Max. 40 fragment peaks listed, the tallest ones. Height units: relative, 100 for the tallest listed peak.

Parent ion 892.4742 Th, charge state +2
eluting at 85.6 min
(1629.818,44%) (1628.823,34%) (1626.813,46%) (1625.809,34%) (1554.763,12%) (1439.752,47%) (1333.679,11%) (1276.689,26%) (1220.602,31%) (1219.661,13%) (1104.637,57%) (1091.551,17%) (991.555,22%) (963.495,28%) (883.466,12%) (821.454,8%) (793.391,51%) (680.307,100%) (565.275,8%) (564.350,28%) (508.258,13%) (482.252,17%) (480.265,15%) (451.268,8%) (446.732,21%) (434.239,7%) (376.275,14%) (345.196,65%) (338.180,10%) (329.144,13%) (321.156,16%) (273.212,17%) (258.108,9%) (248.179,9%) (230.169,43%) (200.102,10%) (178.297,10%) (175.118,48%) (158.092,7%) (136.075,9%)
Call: [TMT6plex]-DYGDIVAQELLYR (prob. 99%)
Modifications: a TMT 6/10/11-plex tag on the N-terminus
Monoisotopic mass: 1782.9355 Da
Share of listed intensity explained: 74%
Bonds covered: 11 of 12
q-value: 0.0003
Peptide ends: one end was not made by the enzyme
Order taken from the database: V6-A7
Fragment assignments: 136.075: immonium Y; 158.092: y1-NH3; 175.118: y1; 200.102: int(AQ); 230.169: intact tag; 258.108: int(QE); 321.156: y2-NH3; 329.144: int(AQE); 338.180: y2; 345.196: b1; 434.239: y3-NH3; 451.268: y3; 480.265: a2; 508.258: b2; 564.350: y4; 565.275: b3; 680.307: b4; 793.391: b5; 821.454: y6; 883.466: parent-H2O++; 963.495: b7; 991.555: y8; 1091.551: b8; 1104.637: y9; 1219.661: y10; 1220.602: b9; 1276.689: y11; 1333.679: b10; 1439.752: y12

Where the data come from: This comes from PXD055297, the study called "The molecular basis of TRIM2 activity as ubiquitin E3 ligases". Species in the dataset: Homo sapiens and Mus musculus. Recorded for this sample: method: TMT isobaric labelling, high pH reversed-phase fractionation, nanoLC-MS/MS DDA; fraction: fraction 10. The peptides result from digestion with trypsin. Precursor fragmentation: HCD.